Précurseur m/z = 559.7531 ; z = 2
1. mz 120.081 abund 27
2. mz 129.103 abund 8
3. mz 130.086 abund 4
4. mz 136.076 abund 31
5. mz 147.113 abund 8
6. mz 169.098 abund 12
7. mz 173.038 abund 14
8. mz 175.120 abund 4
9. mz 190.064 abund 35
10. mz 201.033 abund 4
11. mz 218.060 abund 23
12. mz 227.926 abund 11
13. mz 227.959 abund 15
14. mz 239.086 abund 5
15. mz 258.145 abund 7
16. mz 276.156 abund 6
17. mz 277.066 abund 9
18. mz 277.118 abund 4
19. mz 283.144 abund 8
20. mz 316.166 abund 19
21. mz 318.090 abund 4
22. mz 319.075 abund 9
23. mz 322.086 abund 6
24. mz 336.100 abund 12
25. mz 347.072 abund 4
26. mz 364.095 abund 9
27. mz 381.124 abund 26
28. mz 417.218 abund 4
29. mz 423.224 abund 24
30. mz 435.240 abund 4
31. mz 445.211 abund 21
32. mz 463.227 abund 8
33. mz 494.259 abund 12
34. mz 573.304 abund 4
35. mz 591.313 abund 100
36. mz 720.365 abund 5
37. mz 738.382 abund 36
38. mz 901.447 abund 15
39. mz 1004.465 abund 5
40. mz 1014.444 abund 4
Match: NCYFPAFEK, high
Theoretical neutral mass: 1117.4903 Da; Precursor mass error: +1.2 ppm; Intensity explained: 79%; Backbone bonds with an ion: 8 of 8; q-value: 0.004; Protein: Glutathione S-transferase (LOC101714852, G5BC72); Protein positions: 130-138; Species: Heterocephalus glaber; Stretches of unproven order: none
Peak labels:
mz,ion
120.081,imm(F)
129.103,y1-H2O
130.086,y1-NH3
136.076,imm(Y)
147.113,y1
169.098,int PA
190.064,a2
201.033,b2-NH3
218.060,b2
258.145,y2-H2O
276.156,y2
277.118,int FE
316.166,int FPA
364.095,b3-NH3
381.124,b3
423.224,y3
445.211,int PAFE
494.259,y4
573.304,y5-H2O
591.313,y5
720.365,y6-H2O
738.382,y6
901.447,y7
1004.465,y8

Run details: Organisms in this study: Mus musculus and Heterocephalus glaber. Conditions of this sample: extract: in-gel tryptic digest. enzyme=trypsin. Measured on Orbitrap Exploris 480 (HCD).